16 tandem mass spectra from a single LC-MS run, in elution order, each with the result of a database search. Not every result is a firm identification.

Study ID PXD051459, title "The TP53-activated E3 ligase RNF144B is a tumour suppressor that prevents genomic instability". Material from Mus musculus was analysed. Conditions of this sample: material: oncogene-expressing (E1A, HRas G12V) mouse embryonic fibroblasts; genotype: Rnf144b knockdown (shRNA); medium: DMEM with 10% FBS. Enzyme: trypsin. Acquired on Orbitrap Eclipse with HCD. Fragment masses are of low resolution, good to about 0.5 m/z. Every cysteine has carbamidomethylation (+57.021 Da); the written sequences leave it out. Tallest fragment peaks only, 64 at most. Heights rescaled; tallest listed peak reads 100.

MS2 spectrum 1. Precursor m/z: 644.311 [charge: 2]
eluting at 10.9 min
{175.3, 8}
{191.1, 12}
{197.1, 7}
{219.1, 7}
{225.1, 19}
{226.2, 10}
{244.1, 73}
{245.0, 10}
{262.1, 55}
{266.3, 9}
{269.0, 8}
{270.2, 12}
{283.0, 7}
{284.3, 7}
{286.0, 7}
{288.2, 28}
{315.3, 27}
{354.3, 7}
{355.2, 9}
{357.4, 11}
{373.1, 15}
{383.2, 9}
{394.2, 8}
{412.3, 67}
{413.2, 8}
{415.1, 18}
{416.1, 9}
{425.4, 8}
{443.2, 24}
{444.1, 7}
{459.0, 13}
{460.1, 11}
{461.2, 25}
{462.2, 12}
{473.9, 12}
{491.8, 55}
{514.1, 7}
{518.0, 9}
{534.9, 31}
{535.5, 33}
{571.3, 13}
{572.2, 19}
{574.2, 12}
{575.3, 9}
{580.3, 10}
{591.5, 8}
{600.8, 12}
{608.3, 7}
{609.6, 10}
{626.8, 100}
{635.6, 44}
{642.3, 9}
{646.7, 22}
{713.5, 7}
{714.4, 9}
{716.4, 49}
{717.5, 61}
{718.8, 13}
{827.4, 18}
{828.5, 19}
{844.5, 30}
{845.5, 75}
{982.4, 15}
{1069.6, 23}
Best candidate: SMSHQAAIASQ(deam)R
Reliability: good, 90%
Assigned peaks: y8 845.5; y7 717.5; y9^2+ 491.8; precursor-18^2+ 635.6; y10^2+ 535.5; b3-18 288.2; b4 443.2; y10 1069.6; y8-17 828.5; a4 415.1; y9 982.4; b5 571.3; y4 462.2; a2 191.1; y11^2+ 600.8; b7^2+ 357.4; b6 642.3; y1 175.3; b2 219.1; b4 M+1 444.1; b7 713.5

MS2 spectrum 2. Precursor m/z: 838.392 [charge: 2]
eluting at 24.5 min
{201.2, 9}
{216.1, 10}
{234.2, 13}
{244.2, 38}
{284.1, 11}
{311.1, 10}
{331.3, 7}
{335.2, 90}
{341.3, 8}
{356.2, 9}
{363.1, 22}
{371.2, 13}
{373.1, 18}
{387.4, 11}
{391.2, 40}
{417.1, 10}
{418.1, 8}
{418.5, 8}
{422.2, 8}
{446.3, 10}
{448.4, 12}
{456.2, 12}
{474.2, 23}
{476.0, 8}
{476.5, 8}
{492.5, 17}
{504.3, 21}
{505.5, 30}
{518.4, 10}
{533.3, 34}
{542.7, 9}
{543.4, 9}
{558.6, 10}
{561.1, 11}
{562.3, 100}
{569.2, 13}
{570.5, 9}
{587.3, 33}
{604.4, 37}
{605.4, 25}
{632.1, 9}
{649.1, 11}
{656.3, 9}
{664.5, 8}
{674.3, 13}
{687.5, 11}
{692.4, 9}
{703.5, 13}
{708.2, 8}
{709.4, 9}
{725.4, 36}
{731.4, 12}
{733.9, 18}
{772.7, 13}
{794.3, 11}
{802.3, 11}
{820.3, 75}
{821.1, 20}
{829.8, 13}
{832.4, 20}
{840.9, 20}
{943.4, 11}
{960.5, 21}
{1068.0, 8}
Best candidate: NEETNQQEVAN(deam)SLAK
Reliability: firm, 98%
Assigned peaks: b2 244.2; y6 604.4; y5 533.3; b4 474.2; y9 960.5; y8 832.4; b3 373.1; y7 703.5; b4-18 456.2; a4 446.3; a2 216.1; b3-17 356.2; y2-17 201.2; y4 418.5; y3 331.3

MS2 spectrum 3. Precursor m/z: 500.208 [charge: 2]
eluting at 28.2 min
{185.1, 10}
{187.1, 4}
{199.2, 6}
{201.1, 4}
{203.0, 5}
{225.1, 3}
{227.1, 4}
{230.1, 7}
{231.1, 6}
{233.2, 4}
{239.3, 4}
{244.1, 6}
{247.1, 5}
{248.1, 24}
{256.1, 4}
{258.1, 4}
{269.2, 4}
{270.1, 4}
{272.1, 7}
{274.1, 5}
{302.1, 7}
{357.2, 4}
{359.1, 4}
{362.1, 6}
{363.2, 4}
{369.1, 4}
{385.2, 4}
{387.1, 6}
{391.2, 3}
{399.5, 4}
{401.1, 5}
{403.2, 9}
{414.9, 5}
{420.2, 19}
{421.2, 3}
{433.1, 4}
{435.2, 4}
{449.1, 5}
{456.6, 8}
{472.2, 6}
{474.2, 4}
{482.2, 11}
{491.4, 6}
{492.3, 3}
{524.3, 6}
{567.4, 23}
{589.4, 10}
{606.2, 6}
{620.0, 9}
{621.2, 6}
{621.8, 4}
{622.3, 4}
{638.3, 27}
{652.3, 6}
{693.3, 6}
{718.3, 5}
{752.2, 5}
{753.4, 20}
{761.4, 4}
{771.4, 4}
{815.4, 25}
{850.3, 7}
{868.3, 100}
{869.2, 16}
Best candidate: MN(deam)DAFGDTK
Reliability: firm, 99%
Assigned peaks: y8 868.3; y6 638.3; y2 248.1; y5 567.4; y7 753.4; y4 420.2; y8 M+1 869.2; y4-17 403.2; y8-18 850.3; b3 362.1; b2 247.1; b7 752.2; b4 433.1; y3 363.2; y4 M+1 421.2

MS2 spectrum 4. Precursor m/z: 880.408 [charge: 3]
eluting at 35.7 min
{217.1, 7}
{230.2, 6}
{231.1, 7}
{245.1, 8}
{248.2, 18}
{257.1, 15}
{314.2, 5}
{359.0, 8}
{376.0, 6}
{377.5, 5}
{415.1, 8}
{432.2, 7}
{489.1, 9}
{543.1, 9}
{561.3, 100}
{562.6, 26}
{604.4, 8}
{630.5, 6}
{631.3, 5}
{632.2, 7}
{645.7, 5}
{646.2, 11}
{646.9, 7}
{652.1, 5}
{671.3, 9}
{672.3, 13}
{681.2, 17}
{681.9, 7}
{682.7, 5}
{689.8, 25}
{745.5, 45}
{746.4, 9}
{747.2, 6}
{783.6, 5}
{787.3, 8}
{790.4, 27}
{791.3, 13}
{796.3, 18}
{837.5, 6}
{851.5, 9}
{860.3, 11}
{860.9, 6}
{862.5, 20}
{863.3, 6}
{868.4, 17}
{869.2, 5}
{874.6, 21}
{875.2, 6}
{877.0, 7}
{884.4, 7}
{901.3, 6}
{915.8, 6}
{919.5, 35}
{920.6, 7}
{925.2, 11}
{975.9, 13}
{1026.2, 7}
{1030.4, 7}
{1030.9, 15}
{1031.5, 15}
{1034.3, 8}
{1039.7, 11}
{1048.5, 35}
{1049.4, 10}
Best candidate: KKPFMLDEEGDAQ(deam)TEETQPSETK
Reliability: fair, 70%
Runners-up: KKPFMLDEEGDAQTEETQPSETK selected as M+1 (speculative, 15%); something unlisted (speculative, 15%)
Either deamidation, or the instrument picked a heavier isotope.
Assigned peaks under the best match: y5 561.3; b6 745.5; y9 1048.5; y8 919.5; y7 790.4; precursor-18^3+ 874.6; y2 248.2; b14^2+ 796.3; b12^2+ 681.2; b2 257.1; b18-18^2+ 1030.9; y7 M+1 791.3; b17^2+ 975.9; y6-17 or b12-18^2+ 672.3; b11^2+ 646.2; y9 M+1 1049.4; y6-18 671.3; b6 M+1 746.4; a5 604.4; y8 M+1 920.6; y2-17 231.1; y9-18 1030.4; y2-18 230.2; y8-18 901.3; b15^2+ 860.9

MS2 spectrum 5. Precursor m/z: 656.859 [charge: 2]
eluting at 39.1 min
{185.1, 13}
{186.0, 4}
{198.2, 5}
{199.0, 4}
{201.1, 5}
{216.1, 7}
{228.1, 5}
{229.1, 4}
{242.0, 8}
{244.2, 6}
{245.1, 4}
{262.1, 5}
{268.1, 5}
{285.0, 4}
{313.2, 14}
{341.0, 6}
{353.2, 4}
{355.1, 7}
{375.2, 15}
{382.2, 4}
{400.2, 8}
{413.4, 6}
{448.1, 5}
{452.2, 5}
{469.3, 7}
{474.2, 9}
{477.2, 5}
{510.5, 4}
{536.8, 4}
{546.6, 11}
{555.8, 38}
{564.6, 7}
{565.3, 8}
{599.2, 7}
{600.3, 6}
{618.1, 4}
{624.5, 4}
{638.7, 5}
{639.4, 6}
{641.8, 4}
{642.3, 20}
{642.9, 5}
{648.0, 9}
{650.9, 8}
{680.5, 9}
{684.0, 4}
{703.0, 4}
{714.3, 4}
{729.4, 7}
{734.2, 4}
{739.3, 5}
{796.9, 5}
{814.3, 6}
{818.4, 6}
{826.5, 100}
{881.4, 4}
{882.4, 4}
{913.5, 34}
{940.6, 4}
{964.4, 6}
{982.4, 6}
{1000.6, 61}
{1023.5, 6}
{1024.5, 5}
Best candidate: ALQSSPSPAVLDK
Reliability: firm, 99%
Assigned peaks: y8 826.5; y10 1000.6; y11-18^2+ 555.8; y9 913.5; y6 642.3; y3 375.2; b3 313.2; b2 185.1; y4 474.2; precursor-18^2+ 648.0; b4 400.2; y7 729.4; y2-18 244.2; y10-18 982.4; a11 1023.5; y2 262.1; b4-18 382.2

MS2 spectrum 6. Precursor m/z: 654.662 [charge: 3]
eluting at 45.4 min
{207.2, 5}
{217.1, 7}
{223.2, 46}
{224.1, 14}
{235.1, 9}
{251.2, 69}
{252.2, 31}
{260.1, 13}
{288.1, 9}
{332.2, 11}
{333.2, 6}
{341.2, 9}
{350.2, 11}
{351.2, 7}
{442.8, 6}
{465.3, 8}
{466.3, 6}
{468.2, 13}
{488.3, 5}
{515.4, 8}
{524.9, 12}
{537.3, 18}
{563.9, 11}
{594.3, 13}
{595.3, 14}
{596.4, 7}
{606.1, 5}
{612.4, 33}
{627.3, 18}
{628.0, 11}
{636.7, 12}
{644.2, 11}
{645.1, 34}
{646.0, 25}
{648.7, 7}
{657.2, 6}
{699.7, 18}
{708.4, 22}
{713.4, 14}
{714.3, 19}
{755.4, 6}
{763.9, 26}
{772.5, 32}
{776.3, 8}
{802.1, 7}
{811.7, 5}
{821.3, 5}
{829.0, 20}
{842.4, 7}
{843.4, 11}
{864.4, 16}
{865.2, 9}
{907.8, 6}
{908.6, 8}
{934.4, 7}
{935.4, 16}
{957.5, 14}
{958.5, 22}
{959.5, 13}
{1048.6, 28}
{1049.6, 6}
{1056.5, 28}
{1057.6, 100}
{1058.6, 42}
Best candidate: FSALQQTLPAEN(deam)TDNRR
Reliability: tentative, 45%
Runners-up: FSALQQTLPAENTDN(deam)RR (tentative, 40%)
The doubt is over which residue is modified.
Assigned peaks under the best match: b10 1057.6; y3^2+ 223.2; b10 M+1 1058.6; y13^2+ 772.5; y12^2+ 708.4; y14^2+ 829.0; y9^2+ 537.3; y15^2+ 864.4; y10^2+ or b11^2+ 594.3; y11^2+ or y5-17 644.2; b3-18 288.1; b2 235.1; y13^3+ 515.4; precursor-18^3+ 648.7; b2-18 217.1; b6-18 657.2; y16^2+ 907.8; a2 207.2

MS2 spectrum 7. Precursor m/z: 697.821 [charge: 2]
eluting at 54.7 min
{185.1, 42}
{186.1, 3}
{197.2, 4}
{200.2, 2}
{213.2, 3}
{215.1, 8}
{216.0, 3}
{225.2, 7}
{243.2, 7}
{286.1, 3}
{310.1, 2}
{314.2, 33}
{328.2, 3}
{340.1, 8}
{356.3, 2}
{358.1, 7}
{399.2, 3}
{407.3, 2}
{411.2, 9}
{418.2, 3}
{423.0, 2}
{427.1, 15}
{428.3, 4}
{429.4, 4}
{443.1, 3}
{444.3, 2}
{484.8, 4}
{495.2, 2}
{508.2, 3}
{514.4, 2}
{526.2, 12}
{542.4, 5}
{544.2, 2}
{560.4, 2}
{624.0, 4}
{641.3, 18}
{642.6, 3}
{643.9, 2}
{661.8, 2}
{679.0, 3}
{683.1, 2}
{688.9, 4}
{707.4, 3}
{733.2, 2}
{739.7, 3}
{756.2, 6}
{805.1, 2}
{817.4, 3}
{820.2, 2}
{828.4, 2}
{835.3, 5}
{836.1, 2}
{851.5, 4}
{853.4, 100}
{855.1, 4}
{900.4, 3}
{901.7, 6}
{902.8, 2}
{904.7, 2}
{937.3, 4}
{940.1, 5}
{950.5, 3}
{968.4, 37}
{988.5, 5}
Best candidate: ALELDPDN(deam)DTYK
Reliability: firm, 99%
Assigned peaks: y7 853.4; b2 185.1; y8 968.4; b3 314.2; y5 641.3; y7^2+ or b4 427.1; y4 526.2; y3 411.2; y6 756.2; y7-18 835.3; b5 542.4; a4 399.2; a3 286.1; y4-18 508.2; y7-18 M+1 836.1; y2 310.1

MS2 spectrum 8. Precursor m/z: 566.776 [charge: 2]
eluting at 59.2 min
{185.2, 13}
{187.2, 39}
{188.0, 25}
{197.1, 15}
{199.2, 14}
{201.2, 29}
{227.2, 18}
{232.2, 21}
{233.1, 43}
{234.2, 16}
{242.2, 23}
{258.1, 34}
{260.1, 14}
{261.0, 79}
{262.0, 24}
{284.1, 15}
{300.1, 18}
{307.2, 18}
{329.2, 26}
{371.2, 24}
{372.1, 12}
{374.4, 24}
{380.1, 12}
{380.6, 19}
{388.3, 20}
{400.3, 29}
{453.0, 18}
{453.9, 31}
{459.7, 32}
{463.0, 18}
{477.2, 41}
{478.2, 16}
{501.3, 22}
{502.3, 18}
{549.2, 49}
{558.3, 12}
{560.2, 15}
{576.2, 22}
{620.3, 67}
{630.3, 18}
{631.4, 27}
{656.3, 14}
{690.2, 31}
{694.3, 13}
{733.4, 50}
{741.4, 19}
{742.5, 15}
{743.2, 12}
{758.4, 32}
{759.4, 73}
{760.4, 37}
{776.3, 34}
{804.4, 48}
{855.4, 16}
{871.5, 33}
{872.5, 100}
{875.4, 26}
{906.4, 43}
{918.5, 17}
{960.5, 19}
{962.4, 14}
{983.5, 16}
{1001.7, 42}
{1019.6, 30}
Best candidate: DAAAALAAMN(deam)GR
Reliability: good, 90%
Assigned peaks: y6 620.3; y7 733.4; y5 549.2; y8 804.4; b2 187.2; b3 258.1; b5 400.3; b4 329.2; y9 875.4; y2 232.2; y4 478.2

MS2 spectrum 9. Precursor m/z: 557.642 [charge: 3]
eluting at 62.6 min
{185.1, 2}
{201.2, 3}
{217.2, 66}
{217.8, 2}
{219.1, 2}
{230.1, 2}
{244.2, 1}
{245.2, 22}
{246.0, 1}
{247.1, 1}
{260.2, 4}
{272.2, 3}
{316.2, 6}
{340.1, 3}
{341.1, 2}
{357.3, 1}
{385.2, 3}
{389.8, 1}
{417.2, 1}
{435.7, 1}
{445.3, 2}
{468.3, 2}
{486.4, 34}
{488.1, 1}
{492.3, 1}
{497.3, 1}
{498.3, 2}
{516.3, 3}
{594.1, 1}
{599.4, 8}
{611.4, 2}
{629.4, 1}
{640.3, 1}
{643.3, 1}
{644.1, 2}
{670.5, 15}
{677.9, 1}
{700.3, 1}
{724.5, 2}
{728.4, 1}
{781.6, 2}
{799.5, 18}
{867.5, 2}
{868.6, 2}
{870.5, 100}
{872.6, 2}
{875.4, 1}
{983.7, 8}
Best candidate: KWHSM(ox)LANEKAPIK selected as M+2
Reliability: fair, 80%
Runners-up: KWH(ox)SMLANEKAPIK selected as M+2 (speculative, 5%); something unlisted (speculative, 15%)
The doubt is over which residue is modified.
Assigned peaks under the best match: b7 or y8 870.5; y7 or b6 799.5; y9 983.7; y2 260.2

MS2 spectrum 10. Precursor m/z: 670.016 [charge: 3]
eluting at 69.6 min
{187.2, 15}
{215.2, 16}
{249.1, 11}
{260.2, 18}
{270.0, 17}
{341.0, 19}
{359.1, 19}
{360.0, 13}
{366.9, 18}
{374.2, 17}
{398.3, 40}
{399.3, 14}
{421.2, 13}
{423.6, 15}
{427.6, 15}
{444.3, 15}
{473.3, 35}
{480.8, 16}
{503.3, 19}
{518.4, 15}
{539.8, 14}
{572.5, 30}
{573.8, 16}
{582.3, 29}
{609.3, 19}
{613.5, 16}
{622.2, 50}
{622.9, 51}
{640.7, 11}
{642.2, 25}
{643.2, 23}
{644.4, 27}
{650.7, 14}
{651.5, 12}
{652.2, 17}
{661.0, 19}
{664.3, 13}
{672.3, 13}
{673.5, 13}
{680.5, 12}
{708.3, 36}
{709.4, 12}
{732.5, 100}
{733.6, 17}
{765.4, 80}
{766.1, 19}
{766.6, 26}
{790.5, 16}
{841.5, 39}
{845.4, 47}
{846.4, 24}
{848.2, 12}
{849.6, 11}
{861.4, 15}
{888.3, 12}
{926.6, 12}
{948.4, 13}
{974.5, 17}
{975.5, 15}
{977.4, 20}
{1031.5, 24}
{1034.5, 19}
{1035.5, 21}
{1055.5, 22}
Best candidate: IFHPNVGPN(deam)GEICVNVLK
Reliability: firm, 98%
Assigned peaks: y6 732.5; b7 765.4; y11^2+ 622.2; y7 845.4; b3 398.3; b6 708.3; y4 473.3; y5 572.5; b11^2+ 582.3; y7 M+1 846.4; y9 1031.5; b9 977.4; b5 609.3; b10 1034.5; y3 359.1; y6^2+ 366.9; y2 260.2; y8 974.5; y6 M+1 733.6; y12^2+ 650.7; b3 M+1 399.3; precursor-18^3+ 664.3; b6 M+1 709.4

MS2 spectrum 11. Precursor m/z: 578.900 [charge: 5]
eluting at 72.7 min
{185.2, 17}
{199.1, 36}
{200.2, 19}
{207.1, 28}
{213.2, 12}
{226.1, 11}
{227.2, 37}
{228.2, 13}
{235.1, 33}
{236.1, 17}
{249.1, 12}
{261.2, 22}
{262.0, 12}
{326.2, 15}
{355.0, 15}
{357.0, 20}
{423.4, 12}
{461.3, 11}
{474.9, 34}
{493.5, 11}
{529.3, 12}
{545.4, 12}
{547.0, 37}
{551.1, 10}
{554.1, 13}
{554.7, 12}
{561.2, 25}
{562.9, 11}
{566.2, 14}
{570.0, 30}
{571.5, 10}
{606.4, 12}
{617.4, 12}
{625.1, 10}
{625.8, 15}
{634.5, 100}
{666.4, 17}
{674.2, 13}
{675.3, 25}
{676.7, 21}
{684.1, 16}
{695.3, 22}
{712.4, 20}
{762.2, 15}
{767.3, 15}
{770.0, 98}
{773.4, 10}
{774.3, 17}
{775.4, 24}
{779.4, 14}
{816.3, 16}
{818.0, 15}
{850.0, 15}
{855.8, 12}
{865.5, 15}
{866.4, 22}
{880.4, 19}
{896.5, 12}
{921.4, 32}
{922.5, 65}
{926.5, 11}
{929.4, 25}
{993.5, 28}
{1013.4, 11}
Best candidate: ILVLVSHSQDFLN(deam)GVCTNIIHMHNK
Reliability: good, 95%
Assigned peaks: y10^2+ 634.5; y13^2+ 770.0; b2 227.2; b10^2+ 547.0; a2 199.1; y2 261.2; y12^2+ 712.4; y5 666.4; y11^2+ 684.1; b3 326.2; y6 779.4; y4 529.3

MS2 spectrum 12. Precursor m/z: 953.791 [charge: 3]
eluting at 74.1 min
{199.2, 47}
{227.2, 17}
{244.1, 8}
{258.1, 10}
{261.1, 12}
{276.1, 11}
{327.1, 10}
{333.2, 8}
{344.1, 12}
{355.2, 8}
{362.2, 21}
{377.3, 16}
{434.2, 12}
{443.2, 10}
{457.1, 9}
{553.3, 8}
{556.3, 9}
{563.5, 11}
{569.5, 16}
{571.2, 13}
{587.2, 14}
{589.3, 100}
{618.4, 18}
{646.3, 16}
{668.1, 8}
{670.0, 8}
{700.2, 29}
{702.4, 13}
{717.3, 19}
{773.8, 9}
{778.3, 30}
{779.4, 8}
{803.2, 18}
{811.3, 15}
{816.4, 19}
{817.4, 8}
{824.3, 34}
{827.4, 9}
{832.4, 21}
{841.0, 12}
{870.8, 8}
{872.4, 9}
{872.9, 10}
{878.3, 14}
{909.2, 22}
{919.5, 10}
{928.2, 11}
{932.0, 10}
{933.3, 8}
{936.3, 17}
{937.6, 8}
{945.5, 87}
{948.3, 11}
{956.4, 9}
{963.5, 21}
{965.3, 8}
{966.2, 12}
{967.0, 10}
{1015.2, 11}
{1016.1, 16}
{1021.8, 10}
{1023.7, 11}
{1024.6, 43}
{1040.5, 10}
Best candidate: LIQSEEINDTHIQTMDLVSQ(deam)ETGEK
Reliability: tentative, 45%
Runners-up: LIQSEEIN(deam)DTHIQTMDLVSQETGEK (speculative, 35%); LIQSEEINDTHIQ(deam)TMDLVSQETGEK (speculative, 10%)
The doubt is over which residue is modified.
Assigned peaks under the best match: a2 199.2; b6 700.2; b2 227.2; y8 878.3; b5 571.2; y4 434.2; y2 276.1; a3 327.1; b5-18 553.3; y12^2+ 670.0; b3 355.2; y3 333.2

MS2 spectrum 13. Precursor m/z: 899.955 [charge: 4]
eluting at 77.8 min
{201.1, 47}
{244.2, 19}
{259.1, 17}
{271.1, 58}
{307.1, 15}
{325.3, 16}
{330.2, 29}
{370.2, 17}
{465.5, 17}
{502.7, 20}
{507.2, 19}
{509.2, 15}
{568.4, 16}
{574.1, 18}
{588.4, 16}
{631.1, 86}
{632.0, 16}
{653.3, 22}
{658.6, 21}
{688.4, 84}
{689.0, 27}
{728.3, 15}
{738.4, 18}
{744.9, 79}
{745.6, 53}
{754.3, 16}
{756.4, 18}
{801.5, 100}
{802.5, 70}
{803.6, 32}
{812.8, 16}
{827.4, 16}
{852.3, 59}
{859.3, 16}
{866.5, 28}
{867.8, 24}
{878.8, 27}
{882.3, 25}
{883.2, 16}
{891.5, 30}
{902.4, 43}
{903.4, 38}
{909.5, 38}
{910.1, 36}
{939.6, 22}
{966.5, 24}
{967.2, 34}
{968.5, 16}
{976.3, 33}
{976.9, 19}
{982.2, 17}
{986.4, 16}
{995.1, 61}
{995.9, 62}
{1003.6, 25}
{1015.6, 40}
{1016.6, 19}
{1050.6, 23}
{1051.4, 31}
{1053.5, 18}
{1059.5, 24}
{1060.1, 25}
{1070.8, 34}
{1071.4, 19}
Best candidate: GNVVALVHDTEGATDEGNDTLLN(deam)GLSHQSHLILR
Reliability: good, 90%
Assigned peaks: y14^2+ 801.5; y11^2+ 631.1; y12^2+ 688.4; y18^2+ 995.1; b3 271.1; y28^3+ 1015.6; y16^2+ 909.5; y7 866.5; y8 1003.6; y19^2+ 1059.5; y17^2+ 966.5; b7 653.3; y6 738.4; y27^3+ 982.2; b4 370.2; b11^2+ 568.4

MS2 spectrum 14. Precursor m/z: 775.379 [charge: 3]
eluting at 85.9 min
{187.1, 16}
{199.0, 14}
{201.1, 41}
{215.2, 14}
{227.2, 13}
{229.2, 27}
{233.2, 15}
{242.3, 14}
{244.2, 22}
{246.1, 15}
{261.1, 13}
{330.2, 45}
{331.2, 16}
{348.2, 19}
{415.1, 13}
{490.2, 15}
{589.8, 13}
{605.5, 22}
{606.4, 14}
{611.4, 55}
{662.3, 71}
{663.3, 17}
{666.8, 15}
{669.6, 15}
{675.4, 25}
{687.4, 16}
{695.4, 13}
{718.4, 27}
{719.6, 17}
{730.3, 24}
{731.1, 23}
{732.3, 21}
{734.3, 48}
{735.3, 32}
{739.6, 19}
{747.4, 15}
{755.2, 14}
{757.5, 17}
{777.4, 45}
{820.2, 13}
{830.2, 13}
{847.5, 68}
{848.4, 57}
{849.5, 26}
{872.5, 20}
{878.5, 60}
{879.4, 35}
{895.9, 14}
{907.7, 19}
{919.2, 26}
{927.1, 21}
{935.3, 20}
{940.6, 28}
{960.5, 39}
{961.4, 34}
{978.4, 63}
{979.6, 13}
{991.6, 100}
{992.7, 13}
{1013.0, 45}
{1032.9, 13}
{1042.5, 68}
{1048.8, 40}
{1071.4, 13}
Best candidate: EVLLLHN(deam)NDQDNALEDLMAR
Reliability: tentative, 40%
Runners-up: EVLLLHNN(deam)DQDNALEDLMAR (speculative, 25%); EVLLLHNNDQDN(deam)ALEDLMAR (speculative, 15%); EVLLLHNNDQ(deam)DNALEDLMAR (speculative, 5%)
The doubt is over which residue is modified.
Assigned peaks under the best match: y7 847.5; y6 734.3; a2 201.1; y18^2+ 1048.8; b2 229.2; y5 605.5; b13^2+ 739.6; y2 246.1; y4 490.2

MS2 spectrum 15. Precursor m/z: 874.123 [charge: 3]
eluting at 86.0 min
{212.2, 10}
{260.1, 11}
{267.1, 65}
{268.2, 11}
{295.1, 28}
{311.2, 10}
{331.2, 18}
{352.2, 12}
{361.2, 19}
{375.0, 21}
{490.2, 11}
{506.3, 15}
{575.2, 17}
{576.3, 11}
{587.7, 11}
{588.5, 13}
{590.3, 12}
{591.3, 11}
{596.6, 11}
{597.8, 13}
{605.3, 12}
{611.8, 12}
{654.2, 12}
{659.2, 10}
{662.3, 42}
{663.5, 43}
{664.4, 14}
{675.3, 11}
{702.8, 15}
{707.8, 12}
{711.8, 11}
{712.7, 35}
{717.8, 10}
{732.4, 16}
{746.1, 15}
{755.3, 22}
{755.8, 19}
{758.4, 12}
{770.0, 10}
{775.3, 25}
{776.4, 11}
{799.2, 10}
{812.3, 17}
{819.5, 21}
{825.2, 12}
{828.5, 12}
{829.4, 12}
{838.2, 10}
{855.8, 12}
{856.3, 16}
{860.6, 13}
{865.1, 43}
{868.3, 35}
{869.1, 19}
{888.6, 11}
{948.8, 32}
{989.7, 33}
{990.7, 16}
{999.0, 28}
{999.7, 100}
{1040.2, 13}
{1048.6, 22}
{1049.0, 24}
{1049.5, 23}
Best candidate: FFGTAVTCLLSPHSQVAAAATQ(deam)TLK
Reliability: tentative, 50%
Runners-up: FFGTAVTCLLSPHSQVAAAATQTLK selected as M+1 (speculative, 30%); FFGTAVTCLLSPHSQ(deam)VAAAATQTLK (speculative, 15%)
Assigned peaks under the best match: y19^2+ 999.7; a2 267.1; y13^2+ 663.5; y6 662.3; y14^2+ 712.7; precursor-18^3+ 868.3; y18^2+ 948.8; b2 295.1; y20^2+ 1049.0; y3 361.2; y15^2+ 755.8; y16^2+ 812.3; b5-18 506.3; b6-18 605.3; b3 352.2; y4 490.2; y2 260.1

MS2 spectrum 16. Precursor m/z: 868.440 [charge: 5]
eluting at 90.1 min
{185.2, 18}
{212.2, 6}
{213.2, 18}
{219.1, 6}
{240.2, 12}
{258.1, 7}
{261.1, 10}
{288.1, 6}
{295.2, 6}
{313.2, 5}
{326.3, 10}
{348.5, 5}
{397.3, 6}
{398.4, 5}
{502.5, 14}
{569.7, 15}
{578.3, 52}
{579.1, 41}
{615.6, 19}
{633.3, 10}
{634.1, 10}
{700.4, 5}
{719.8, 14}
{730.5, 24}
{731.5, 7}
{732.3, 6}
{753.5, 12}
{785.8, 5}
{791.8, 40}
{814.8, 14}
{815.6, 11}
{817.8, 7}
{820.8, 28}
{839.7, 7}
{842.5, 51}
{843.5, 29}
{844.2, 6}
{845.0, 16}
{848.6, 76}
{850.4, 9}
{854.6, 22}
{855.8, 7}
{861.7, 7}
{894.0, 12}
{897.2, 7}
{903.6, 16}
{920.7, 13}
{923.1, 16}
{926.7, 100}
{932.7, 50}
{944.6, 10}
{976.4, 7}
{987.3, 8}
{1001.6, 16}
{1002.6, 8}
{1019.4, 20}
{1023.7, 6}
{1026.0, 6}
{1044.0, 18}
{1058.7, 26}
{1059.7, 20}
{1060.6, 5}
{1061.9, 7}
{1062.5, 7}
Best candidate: VLLALFCHEPCR(cit)PLHQLATDSTFSMEQPGGTLDLTLIR
Reliability: speculative, 35%
Runners-up: VLLALFCHEPCRPLHQ(deam)LATDSTFSMEQPGGTLDLTLIR (speculative, 20%); VLLALFCHEPCRPLHQLATDSTFSMEQ(deam)PGGTLDLTLIR (speculative, 5%); something unlisted (tentative, 40%)
The doubt is over which residue is modified.
Assigned peaks under the best match: y11^2+ 578.3; b24^3+ 932.7; b20^3+ 791.8; b21^3+ 820.8; y10 1058.7; y6 730.5; b14^2+ or b22^3+ 854.6; b26^3+ 1019.4; y10 M+1 1059.7; y5 615.6; b2 213.2; a2 185.2; b15^2+ 923.1; y9 1001.6; b23^3+ 903.6; y4 502.5; b19^3+ 753.5; b3 326.3; y8 944.6; b16^2+ 987.3; y9 M+1 1002.6; y6 M+1 731.5; b4 397.3